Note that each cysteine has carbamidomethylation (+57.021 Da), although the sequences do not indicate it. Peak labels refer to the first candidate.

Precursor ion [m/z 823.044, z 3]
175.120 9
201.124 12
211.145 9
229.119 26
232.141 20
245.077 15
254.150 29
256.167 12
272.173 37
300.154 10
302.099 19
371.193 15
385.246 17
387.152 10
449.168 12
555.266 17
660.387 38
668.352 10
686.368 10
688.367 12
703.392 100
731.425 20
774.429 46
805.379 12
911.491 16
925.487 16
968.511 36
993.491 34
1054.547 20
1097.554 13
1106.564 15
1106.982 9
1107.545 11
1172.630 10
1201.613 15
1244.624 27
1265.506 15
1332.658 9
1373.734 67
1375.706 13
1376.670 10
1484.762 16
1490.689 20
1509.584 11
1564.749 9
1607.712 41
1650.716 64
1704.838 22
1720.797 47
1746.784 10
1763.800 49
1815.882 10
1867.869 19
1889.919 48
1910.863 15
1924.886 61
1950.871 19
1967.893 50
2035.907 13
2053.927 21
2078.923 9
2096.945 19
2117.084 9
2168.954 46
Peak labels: 175.12 [y1 +R], 272.17 [y2 +P], 703.39 [y5 +PYK[Carbamyl]], 774.43 [y6 +A], 911.49 [y7 +H], 968.51 [y8 +G], 1097.55 [y9 +E], 1244.62 [y10 +F], 1490.69 [y12 +DM], 1650.72 [y13 +C], 1763.80 [y14 +I], 1910.86 [y15 +F], 1967.89 [y16 +G], 2096.95 [y17 +E], 256.17 [b3 +AAL], 371.19 [b4 +D], 686.37 [y5-NH3], 1746.78 [y14-NH3], 1950.87 [y16-NH3], 2078.92 [y17-H2O], 300.15 [int(ALD)], 302.10 [int(DEG)], 449.17 [int(DEGF)]
Assignment: AALDEGFICDMFEGHAPYK[Carbamyl]PR, 90%
Modifications: carbamylation on K19 | Molecular formula: C109H159N29O33S2 | Theoretical neutral mass: 2466.1097 Da | Matched intensity: 42% | Backbone bonds with an ion: 15 of 20 | Precursor neutral mass: 2466.110 Da | Order not fixed by the main ion series: A1-L3, D10-M11, P17-K19

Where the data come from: Taxon: Enterobacter cloacae. The sample: strain: ATCC 23355; material: cell lysate; extract: streptavidin enrichment of click-labelled proteins. Cleavage enzyme: trypsin. The instrument was Q Exactive Plus. Charge deconvolution was applied to those fragments whose charge was readable.